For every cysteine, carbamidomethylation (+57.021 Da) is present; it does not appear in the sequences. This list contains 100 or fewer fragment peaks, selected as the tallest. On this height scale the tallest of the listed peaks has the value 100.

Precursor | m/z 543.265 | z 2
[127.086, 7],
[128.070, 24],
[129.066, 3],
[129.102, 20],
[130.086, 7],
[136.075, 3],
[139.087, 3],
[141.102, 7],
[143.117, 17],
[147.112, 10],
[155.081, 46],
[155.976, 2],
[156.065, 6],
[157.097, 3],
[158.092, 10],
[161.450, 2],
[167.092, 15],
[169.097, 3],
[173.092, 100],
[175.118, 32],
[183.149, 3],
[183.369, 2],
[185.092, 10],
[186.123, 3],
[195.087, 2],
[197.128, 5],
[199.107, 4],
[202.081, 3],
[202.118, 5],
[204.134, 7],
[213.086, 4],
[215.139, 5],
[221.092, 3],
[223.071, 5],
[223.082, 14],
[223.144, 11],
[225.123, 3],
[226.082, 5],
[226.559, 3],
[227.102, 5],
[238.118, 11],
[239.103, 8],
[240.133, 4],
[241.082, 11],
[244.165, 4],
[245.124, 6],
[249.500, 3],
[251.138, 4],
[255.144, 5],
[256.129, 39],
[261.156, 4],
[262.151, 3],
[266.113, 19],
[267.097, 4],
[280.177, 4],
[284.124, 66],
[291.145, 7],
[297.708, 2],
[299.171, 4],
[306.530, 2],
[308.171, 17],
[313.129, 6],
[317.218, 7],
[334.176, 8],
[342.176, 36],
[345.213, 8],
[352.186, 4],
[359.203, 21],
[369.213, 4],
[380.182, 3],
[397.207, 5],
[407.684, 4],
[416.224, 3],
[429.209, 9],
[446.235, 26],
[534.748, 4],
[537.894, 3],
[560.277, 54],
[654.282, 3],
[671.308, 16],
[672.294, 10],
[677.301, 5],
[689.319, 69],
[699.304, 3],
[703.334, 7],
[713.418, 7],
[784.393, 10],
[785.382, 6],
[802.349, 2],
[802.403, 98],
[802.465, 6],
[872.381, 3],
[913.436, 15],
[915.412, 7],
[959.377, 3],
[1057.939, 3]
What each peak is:
175.118 → y1
262.151 → y2
359.203 → y3
446.235 → y4
560.277 → y5
689.319 → y6
802.403 → y7
156.065 → b1
284.124 → b2
397.207 → b3
158.092 → y1-NH3
245.124 → y2-NH3
342.176 → y3-NH3
429.209 → y4-NH3
671.308 → y6-H2O
672.294 → y6-NH3
784.393 → y7-H2O
785.382 → y7-NH3
913.436 → y8-NH3
266.113 → b2-H2O
267.097 → b2-NH3
380.182 → b3-NH3
128.070 → a1
256.129 → a2
369.213 → a3
534.748 → precursor-NH3++
157.097 → internal-SP-CO
185.092 → internal-SP
202.081 → internal-NS
Peptide call: (+26)-EQLENSPSR (fairly confident, 90%)
Modifications: an acetaldehyde adduct on the N-terminus
Calculated monoisotopic mass: 1084.5149 Da
Explained intensity: 54%
Bond coverage: 8 of 8
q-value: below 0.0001
Source protein: Cyclin-T1 (CCNT1, O60563)
Location: 17-25
Taxon: Homo sapiens
Order not fixed by the main ion series: none

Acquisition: The sample analysed here came from Homo sapiens. Recorded for this sample: strain: OCI-AML5; material: cells. Digestion protease: trypsin. MS instrument: Q Exactive HF | fragmentation: HCD.